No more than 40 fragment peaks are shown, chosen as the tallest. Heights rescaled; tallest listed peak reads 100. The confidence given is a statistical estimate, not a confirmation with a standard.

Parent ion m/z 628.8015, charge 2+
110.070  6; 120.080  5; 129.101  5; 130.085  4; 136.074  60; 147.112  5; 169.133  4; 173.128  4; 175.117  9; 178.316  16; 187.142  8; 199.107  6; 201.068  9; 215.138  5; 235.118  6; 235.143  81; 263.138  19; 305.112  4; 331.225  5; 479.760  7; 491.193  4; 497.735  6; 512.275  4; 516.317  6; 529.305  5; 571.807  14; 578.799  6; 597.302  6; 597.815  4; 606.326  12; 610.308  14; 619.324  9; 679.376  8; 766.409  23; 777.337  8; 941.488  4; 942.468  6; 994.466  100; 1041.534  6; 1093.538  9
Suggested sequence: YVC(nem)SYANIAK
Reliability: very strong
Mods: N-ethylmaleimide on C3; Mass error: -1.8 ppm; Neutral mass: 1255.588 Da
Ion assignments: y8+ (994.466); a2+ (235.143); imm Y (136.074); y7+ (766.409); b2+ (263.138); y9+ (1093.538); y6+ (679.376); y5+ (516.317); y8++ (497.735); y1+ (147.112); y1-H2O+ (129.101); y1-NH3+ (130.085); b3+ (491.193)

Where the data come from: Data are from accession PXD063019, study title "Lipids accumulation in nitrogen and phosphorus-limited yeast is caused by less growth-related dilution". The study covers Yarrowia lipolytica and Rhodotorula toruloides. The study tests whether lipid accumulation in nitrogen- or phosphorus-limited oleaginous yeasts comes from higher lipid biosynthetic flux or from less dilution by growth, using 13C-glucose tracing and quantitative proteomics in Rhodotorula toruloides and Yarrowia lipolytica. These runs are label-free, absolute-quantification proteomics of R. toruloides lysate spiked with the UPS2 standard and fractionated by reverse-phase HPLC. The proteins had been digested by trypsin. Fragmentation | HCD.